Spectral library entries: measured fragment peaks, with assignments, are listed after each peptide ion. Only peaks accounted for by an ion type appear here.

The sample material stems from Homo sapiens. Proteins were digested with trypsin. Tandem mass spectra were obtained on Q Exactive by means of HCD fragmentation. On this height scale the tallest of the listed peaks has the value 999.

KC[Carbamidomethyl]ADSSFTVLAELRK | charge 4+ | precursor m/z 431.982
102.06(21) (E immonium);
120.08(999) (F immonium);
129.10(119) (y1-H2O);
147.11(25) (y1);
173.13(350) (TV-CO internal);
201.12(115) (TV internal);
204.08(26) (C[Carbamidomethyl]A-CO internal);
221.13(20) (FT-CO internal);
231.11(37) (FT-H2O internal);
232.07(21) (C[Carbamidomethyl]A internal);
249.12(19) (FT internal);
347.10(22) (C[Carbamidomethyl]AD internal);
365.23(76) (y6^2);
416.30(144) (y3);
475.19(67) (b4);
544.22(31) (b5-H2O);
545.34(44) (y4);
562.23(20) (b5);
616.38(218) (y5);
631.24(28) (b6-H2O);
649.26(29) (b6);
729.46(241) (y6);
828.52(22) (y7)
ID confidence: 99%